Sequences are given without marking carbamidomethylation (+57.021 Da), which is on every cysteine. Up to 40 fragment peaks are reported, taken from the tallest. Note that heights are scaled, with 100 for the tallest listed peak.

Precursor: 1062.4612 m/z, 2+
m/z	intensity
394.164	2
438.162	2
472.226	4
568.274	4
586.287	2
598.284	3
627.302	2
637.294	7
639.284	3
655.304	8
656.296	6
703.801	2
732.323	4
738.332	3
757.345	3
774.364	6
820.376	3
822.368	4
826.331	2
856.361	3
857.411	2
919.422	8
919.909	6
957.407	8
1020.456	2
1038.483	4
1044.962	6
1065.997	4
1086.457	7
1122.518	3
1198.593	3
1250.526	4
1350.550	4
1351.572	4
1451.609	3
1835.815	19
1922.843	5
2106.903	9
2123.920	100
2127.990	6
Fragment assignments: y4 568.274 | y6 856.361 | y7 957.407 | y8 1086.457 | y10 1350.550 | y11 1451.609 | y15 1835.815 | y16 1922.843 | b8 774.364 | b10 1038.483 | b7-H2O 655.304 | b7-NH3 656.296 | b8-NH3 757.345 | b9-H2O 857.411 | b10-H2O 1020.456 | parent 2123.920 | internal TYE 394.164
Peptide matches:
#1 NSSPSSITTYETCQTYER (confidence 0.90)
Theoretical neutral mass: 2122.9113 Da
Bond coverage: 8 of 17
Precursor neutral mass: 2122.908 Da
Order not fixed by the main ion series: N1-S2, P4-I7, T9-Y10, C13-Q14, T15-R18

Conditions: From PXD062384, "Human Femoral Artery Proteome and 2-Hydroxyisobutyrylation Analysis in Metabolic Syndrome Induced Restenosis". Material from Homo sapiens was analysed. Protein cleavage by trypsin. The mass spectrometer used for acquisition was timsTOF Pro. Processing: isotope clusters collapsed and converted to charge 1; other peaks left as measured.